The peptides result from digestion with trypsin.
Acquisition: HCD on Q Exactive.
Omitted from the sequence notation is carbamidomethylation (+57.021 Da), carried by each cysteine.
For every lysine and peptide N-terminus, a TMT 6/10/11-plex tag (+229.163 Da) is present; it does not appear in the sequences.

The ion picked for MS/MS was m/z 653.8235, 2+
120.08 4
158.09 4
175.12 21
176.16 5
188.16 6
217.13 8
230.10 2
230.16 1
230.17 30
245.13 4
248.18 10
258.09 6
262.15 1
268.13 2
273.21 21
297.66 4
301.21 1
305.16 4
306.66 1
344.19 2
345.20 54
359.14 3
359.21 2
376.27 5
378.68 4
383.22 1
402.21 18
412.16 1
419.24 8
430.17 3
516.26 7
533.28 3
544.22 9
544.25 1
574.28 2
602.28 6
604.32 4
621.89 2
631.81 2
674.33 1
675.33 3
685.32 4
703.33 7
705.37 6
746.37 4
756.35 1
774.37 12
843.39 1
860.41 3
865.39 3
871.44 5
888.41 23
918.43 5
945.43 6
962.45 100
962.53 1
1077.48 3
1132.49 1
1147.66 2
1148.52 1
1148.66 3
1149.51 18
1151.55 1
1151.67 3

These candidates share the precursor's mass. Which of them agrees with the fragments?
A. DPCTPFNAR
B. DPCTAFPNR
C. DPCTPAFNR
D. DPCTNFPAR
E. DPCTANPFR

Answer: E

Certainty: 99%
Assignments:
  120.08 F immonium
  158.09 y1-NH3
  175.12 y1
  217.13 internal-PF-CO
  230.10 internal-PC-CO
  230.17 tag ion
  245.13 internal-PF
  258.09 internal-PC
  305.16 y2-NH3
  345.20 b1
  359.14 internal-PCT
  402.21 y3-NH3
  419.24 y3
  430.17 internal-PCTA
  516.26 y4-NH3
  533.28 y4
  544.22 internal-PCTAN
  574.28 a3
  602.28 b3
  604.32 y5
  675.33 a4
  685.32 b4-H2O
  703.33 b4
  705.37 y6
  746.37 a5
  756.35 b5-H2O
  774.37 b5
  860.41 a6
  865.39 y7
  888.41 b6
  945.43 y8-NH3
  962.45 y8